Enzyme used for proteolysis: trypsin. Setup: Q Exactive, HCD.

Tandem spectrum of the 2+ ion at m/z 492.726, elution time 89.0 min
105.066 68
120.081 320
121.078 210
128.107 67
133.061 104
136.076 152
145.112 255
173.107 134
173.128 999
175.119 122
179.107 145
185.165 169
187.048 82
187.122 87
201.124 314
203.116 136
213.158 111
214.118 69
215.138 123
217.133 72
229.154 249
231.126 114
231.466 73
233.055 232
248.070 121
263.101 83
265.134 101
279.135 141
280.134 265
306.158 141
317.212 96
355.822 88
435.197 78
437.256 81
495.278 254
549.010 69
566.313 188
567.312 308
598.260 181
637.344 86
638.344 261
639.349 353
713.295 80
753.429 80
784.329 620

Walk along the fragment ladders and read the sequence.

For the precursor at m/z 492.726 in charge state 2+, the neutral mass is 983.437 Da.

Stepping through the y ions from the C-terminus, beginning from water plus a proton (19.018):
y1 175.119: +156.101 = R
y2 306.158: +131.039 = M
y3 435.197: +129.039 = E
y4 598.260: +163.063 = Y
y5 713.295: +115.035 = D
y6 784.329: +71.034 = A
Remaining mass between the last y ion and MH+: 200.12 = a gap that could be L/I + S, or T + V

Putting the steps together: (200.12 Da)ADYEMR. This is not a full sequence.

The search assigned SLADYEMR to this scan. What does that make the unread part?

- SL: calculated 200.116, observed 200.12
Total: 983.438 Da calculated, 983.437 Da from the precursor.

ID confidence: 0.99
Assignments: 136.076: imm(Y) | 173.128: a2 | 175.119: y1 | 201.124: b2 | 306.158: y2 | 435.197: y3 | 598.260: y4 | 713.295: y5 | 784.329: y6